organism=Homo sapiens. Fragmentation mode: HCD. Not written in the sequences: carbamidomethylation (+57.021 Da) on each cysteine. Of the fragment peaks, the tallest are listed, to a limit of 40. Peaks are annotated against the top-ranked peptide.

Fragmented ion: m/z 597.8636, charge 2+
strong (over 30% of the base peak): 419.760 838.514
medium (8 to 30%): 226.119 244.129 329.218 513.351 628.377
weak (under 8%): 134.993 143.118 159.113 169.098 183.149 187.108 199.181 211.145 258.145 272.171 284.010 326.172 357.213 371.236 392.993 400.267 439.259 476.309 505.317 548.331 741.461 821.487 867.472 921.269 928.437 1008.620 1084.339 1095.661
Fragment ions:
y2 272.17
y3 400.27
y4 513.35
y5 628.38
y6 741.46
y6 2+ 371.24
y7 838.51
y7 2+ 419.76
y9 1008.62
y10 1095.66
y10 2+ 548.33
b2 187.11
b3 244.13
b4 357.21
y7-NH3 821.49
b2-H2O 169.10
b3-H2O 226.12
a2 159.11
a4 329.22
int(LP-CO) 183.15
int(LP) 211.15
int(SGL) 258.15
int(PLD) 326.17
int(LPLD) 439.26
Shortlist:
1) VSGLPLDIKPR - secure
PTMs: none
Formula: C54H95N15O15
Error: -0.5 ppm
Share of listed intensity explained: 95%
From protein: RNA-binding protein with multiple splicing (RBPMS, Q93062)
Protein positions: 28-38
Organism: Homo sapiens
Observed mass: 1193.713 Da